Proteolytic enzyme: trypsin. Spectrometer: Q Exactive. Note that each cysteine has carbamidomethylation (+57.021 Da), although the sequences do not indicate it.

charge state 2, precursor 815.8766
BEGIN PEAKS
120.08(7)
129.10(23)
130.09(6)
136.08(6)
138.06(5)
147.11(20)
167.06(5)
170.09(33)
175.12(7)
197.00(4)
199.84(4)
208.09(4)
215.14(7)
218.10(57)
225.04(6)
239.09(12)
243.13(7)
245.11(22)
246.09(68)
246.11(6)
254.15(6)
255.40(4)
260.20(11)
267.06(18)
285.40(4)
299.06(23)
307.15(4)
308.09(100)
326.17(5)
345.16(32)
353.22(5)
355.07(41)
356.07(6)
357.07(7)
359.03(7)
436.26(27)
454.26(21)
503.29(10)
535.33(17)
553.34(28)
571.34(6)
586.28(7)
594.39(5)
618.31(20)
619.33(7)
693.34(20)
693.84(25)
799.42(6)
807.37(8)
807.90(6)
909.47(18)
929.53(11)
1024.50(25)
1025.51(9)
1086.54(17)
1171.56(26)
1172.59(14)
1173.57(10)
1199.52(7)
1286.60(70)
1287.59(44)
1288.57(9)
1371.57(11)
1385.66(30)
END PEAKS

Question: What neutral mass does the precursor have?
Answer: Take the m/z, subtract 1.00728, multiply what remains by 2, and you get 1629.739 Da.

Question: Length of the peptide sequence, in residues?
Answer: 13 residues in total.

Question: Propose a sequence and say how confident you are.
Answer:
#1 NMVDFDYKDNEIK, 99%

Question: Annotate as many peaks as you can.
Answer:
- immonium F, 120.08
- y1-H2O, 129.10
- y1-NH3, 130.09
- immonium Y, 136.08
- y1, 147.11
- int EI-CO, 215.14
- a2, 218.10
- int EI, 243.13
- b2, 246.09
- y2, 260.20
- b3, 345.16
- y4, 503.29
- y9++, 586.28
- y5, 618.31
- y11++, 693.34
- y11++ isotope, 693.84
- precursor-NH3++, 807.37
- y7, 909.47
- y8, 1024.50
- y9, 1171.56
- y10, 1286.60
- b11, 1371.57
- y11, 1385.66

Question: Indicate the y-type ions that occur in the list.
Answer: y1, y2, y4, y5, y7, y8, y9, y10 and y11.

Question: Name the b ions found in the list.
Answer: b2, b3 and b11.

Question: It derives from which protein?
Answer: Putative vitellogenin-1 (A0A4D5RGV6, Ixodes scapularis), residues 356 to 368.

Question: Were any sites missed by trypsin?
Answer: Missed after K8; count 1.